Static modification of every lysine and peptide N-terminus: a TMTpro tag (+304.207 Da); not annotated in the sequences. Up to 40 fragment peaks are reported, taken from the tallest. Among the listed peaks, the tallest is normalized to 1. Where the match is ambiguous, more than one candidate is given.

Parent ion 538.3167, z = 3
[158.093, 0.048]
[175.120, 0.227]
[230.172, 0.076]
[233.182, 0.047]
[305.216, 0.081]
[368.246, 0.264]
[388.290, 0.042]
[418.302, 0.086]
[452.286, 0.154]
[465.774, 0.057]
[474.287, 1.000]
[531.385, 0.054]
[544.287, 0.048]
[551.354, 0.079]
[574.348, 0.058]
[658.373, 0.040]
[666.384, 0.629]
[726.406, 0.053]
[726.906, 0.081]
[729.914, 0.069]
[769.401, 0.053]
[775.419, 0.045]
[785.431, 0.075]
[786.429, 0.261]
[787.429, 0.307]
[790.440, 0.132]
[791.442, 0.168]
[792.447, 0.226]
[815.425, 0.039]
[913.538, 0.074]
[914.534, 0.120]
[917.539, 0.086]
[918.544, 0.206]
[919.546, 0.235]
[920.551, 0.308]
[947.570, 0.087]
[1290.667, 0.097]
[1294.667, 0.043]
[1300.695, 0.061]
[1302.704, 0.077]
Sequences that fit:
1) FVDPDKQR [90%]
Modifications: only the fixed ones | Calculated monoisotopic mass: 1611.9230 Da | Error: +3.3 ppm | Explained intensity: 45% | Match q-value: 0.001 | Protein: FERM domain-containing protein 5 (Frmd5, Q6P5H6) | Location: 62-69 | Taxon: Mus musculus | Order not fixed by the main ion series: P4-D5, K6-Q7
Assignments: 175.120 is y_1 +R, 368.246 is y_3^2+ +KQ, 947.570 is y_5 +PD, 474.287 is y_5^2+, 452.286 is b_1 +F, 551.354 is b_2 +V, 666.384 is b_3 +D, 158.093 is y_1-NH3, 465.774 is y_5-NH3^2+, 305.216 is intact tag

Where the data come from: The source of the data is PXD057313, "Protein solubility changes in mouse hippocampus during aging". Sample origin: Mus musculus. Hippocampal tissue fractions run on short gels, in-gel trypsin digestion, TMT18-plex labelling, pooled, basic pH RP fractionation, nano C18 90 min gradient LC-MS/MS on Orbitrap Exploris 480, data-dependent HCD. Conditions of this sample: run type: fraction series; material: hippocampus; fraction: 6. Digestion enzyme: trypsin. The spectra come from Orbitrap Exploris 480, and fragmentation was by HCD.